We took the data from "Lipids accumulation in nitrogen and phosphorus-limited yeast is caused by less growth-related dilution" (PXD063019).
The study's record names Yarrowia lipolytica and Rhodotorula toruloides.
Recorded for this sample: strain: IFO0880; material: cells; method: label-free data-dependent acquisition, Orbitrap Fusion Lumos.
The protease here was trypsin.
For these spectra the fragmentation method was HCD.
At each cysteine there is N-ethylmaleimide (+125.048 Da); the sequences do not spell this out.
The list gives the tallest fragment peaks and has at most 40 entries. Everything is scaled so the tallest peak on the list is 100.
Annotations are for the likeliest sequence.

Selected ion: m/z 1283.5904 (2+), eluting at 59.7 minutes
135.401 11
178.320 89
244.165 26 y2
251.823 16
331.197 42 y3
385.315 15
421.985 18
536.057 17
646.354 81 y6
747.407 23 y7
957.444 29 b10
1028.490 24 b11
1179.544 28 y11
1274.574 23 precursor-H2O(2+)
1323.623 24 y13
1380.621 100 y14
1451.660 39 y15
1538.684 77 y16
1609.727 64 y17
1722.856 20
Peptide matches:
#1 EEVAGTADALASAGGSSESETPFASPK [90%]
Mods: none
Error: -2.2 ppm
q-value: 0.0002
Precursor neutral mass: 2565.166 Da